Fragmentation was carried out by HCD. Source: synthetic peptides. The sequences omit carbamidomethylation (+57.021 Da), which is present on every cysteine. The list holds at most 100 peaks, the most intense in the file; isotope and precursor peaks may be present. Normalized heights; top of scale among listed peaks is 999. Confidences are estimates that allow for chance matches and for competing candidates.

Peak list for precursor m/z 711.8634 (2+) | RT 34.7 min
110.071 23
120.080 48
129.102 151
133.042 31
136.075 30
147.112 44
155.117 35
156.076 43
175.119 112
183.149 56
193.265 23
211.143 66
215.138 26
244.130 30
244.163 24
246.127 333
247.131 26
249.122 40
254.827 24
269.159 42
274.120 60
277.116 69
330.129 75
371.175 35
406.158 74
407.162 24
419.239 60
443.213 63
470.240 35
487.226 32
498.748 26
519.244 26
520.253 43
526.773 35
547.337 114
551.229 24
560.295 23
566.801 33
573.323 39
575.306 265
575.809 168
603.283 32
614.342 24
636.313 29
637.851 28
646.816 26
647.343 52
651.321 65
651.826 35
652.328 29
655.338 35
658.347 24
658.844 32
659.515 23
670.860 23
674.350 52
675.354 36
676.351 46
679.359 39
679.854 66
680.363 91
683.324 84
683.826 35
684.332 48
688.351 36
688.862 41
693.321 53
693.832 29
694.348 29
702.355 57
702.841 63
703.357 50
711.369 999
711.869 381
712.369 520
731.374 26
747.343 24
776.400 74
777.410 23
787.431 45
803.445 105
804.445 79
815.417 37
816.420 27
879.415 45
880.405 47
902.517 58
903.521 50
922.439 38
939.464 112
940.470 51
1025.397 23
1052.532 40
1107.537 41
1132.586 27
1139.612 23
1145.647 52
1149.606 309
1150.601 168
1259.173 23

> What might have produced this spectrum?
CLPLYNDKPFR
Assignment confidence: 99%

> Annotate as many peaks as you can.
* 120.080 = immonium F
* 133.042 = a1
* 136.075 = immonium Y
* 175.119 = y1
* 246.127 = a2
* 247.131 = a2 isotope
* 274.120 = b2
* 371.175 = b3
* 419.239 = y3
* 470.240 = y7++
* 526.773 = y8++
* 547.337 = y4
* 566.801 = y9-NH3++
* 575.306 = y9++
* 575.809 = y9++ isotope
* 731.374 = PLYNDK internal
* 776.400 = y6
* 922.439 = y7-NH3
* 939.464 = y7
* 940.470 = y7 isotope
* 1052.532 = y8
* 1132.586 = y9-NH3
* 1149.606 = y9
* 1150.601 = y9 isotope